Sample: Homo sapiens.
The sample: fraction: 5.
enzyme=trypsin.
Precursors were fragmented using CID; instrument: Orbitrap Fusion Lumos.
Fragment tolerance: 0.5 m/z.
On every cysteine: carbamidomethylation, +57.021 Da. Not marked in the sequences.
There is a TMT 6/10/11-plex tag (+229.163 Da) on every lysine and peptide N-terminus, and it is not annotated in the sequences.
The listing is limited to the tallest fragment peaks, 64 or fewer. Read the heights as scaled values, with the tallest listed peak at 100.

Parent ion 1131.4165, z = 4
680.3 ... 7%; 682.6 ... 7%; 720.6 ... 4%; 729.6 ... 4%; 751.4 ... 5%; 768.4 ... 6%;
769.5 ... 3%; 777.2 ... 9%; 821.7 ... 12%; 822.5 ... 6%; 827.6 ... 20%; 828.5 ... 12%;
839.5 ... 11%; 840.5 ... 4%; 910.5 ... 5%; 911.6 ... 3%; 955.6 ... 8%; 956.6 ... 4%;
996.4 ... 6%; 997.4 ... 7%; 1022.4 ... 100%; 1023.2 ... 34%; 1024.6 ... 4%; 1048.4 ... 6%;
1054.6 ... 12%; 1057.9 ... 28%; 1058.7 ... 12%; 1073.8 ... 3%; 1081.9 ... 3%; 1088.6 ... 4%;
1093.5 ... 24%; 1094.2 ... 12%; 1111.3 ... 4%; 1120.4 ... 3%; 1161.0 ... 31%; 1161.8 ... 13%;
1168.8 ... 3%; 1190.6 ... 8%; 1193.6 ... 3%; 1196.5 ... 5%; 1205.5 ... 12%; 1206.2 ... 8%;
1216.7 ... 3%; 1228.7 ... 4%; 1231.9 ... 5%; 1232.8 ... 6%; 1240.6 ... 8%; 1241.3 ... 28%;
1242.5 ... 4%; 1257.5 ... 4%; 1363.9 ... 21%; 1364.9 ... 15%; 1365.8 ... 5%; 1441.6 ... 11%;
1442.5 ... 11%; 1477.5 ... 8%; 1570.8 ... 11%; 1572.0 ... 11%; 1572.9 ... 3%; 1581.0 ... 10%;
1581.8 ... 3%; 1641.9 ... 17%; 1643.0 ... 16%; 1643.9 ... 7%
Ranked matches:
  VLTQTANGTLQTLAPATVQTVAAPQVQQVPVLVQPQIIK	90%
Calculated mass: 4521.6304 Da
Explained intensity: 52%
Bonds covered: 10 of 38
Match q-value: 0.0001
Source protein: Sterol regulatory element-binding protein 2 (SREBF2, Q12772)
Measured neutral mass: 4521.637 Da
Residues whose order the peaks leave open: V1-L10, Q11-L13, P15-V18, Q19-A22, P24-V29, P30-L32, P35-K39
Marked peaks: y10++ (682.6), b14++ (821.7), y5 (827.6), y5 M+1 (828.5), y6 (955.6), y6 M+1 (956.6), y16++ (1022.4), y7 (1054.6), y17++ (1057.9), b21-H2O++ (1161.0), b22++ (1205.5), b10 (1228.7), y21++ (1257.5), y10 (1363.9), y10 M+1 (1364.9), y25++ (1441.6), b13 (1570.8), b13 M+1 (1572.0), b14 (1641.9), b14 M+1 (1643.0)